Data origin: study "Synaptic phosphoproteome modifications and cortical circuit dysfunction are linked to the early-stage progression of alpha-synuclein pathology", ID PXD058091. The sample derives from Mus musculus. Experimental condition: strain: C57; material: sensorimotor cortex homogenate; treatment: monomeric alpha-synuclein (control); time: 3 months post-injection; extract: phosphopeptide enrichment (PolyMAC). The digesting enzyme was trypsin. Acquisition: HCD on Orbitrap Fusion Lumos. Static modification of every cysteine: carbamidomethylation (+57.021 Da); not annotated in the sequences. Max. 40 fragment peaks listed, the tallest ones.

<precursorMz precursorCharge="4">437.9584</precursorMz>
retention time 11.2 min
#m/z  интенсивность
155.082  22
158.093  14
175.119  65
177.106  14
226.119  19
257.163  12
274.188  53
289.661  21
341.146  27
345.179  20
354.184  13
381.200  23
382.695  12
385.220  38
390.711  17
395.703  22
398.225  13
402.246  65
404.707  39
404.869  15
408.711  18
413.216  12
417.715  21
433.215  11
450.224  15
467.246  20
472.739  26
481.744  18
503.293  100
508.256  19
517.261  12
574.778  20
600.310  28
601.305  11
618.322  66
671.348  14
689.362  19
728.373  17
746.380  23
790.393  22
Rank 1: RSHS(ph)KETPGADTQVR
Confidence in the match: likely
Not ruled out: RSHSKET(ph)PGADTQVR - unlikely; RS(ph)HSKETPGADTQVR - unlikely
Same sequence; the site is what is uncertain.
Protein match: Voltage-dependent N-type calcium channel subunit alpha-1B (Cacna1b, O55017); Protein positions: 889-903; Taxon: Mus musculus; Precursor neutral mass: 1747.804 Da
Interpreted peaks under the best match: [(155.082, "internal PG"), (158.093, "y1-NH3"), (175.119, "y1"), (226.119, "internal PGA"), (257.163, "y2-NH3"), (274.188, "y2"), (289.661, "b5-H3PO4^2"), (341.146, "internal PGAD"), (345.179, "y6^2"), (354.184, "b6-H3PO4^2"), (381.200, "b3"), (385.220, "y3-NH3"), (402.246, "y3"), (404.707, "b7-H3PO4^2"), (413.216, "y8-H2O^2"), (450.224, "b4-H3PO4"), (472.739, "y9^2"), (481.744, "b9-H3PO4^2"), (503.293, "y4"), (517.261, "b10-H3PO4^2"), (574.778, "b11-H3PO4^2"), (600.310, "y5-H2O"), (618.322, "y5"), (671.348, "y6-H2O"), (689.362, "y6"), (728.373, "y7-H2O"), (746.380, "y7")]